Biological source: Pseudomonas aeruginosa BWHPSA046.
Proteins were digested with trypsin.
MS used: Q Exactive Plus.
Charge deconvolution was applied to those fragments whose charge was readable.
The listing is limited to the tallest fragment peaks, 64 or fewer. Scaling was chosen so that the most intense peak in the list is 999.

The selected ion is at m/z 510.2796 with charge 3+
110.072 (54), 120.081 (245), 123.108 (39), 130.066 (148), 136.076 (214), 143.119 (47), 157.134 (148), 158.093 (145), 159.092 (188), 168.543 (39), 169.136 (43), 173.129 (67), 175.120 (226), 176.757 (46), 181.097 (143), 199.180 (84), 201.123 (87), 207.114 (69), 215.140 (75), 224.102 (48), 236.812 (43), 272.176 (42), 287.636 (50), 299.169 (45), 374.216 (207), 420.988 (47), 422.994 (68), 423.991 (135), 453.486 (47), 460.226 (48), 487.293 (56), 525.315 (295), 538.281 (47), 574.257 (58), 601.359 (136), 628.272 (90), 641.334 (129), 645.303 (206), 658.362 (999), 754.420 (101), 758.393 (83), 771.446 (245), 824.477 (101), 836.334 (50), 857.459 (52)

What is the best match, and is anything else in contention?
NALM(+15.99)QALLGNLAQR (confidence 0.99)

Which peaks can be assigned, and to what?
- 175.120: y1
- 374.216: y3
- 487.293: y4
- 658.362: y6
- 771.446: y7
- 299.169: b3
- 574.257: b5
- 645.303: b6
- 758.393: b7
- 641.334: y6-NH3
- 754.420: y7-NH3
- 628.272: b6-NH3
- 158.093: a2
- 460.226: int ALM(+15.99)Q

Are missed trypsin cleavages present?
Count: 0.

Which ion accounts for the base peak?
m/z 658.362 is due to y6, that is, the last 6 residues (GNLAQR), charge 1+.

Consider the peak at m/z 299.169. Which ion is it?
The ion observed at m/z 299.169 is b3. It represents the first 3 residues (NAL), charge 1+.

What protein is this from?
Universal stress protein (GNQ48_04145, A0A072ZK86), residues 245 to 258; it is shared, with other genes numbering 7.